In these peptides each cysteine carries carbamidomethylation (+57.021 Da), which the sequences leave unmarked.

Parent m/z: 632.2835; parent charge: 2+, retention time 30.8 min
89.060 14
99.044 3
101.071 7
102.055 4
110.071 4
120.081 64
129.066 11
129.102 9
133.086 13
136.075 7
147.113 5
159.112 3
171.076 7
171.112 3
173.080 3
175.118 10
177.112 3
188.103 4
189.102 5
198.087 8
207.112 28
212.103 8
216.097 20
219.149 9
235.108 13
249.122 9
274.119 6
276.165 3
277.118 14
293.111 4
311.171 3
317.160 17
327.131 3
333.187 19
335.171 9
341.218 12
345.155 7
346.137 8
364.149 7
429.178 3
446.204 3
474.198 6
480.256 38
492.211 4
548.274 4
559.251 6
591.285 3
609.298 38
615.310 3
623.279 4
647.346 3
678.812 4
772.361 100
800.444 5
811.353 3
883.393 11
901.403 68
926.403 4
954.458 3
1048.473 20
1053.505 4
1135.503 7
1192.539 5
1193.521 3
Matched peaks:
- 772.361: y6
- 901.403: y7
- 120.081: imm(F)
- 609.298: y5
- 480.256: y4
- 207.112: int. SF-CO
- 216.097: b3
- 1048.473: y8
- 333.187: y3
- 277.118: int. FE
- 235.108: int. SF
- 883.393: y7-H2O
- 129.066: b2
- 175.118: y1
- 249.122: int. FE-CO
- 346.137: int. SFE-H2O
- 198.087: b3-H2O
- 1135.503: y9
- 101.071: a2
- 345.155: b4-H2O
- 364.149: int. SFE
- 136.075: imm(Y)
- 559.251: y9-H2O^2
- 474.198: b5-H2O
- 102.055: imm(E)
- 293.111: int. EY
- 623.279: p-H2O^2
- 492.211: b5
- 188.103: a3
- 591.285: y5-H2O
- 276.165: y2
Leading candidate: AGSFEYEFGTR
Chance of being right: 99%
Other possibilities: none found
Modified residues: none | Chemical formula: C57H78N14O19 | Calculated mass: 1262.5568 Da | Mass error: -3.4 ppm | Matched intensity: 75% | Protein: RRM domain-containing protein (NEZAVI_LOCUS10099, A0A9P0MSG6) | Position in protein: 340-350 | Species: Nezara viridula | Observed mass: 1262.552 Da | Residues whose order the peaks leave open: A1-G2

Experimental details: In terms of species, the sample is from Nezara viridula. Experimental condition: material: salivary glands; sex and stage: mature female; extract: soluble protein extract, trypsin digest. The proteins underwent trypsin digestion. Acquisition was done on Q Exactive Plus.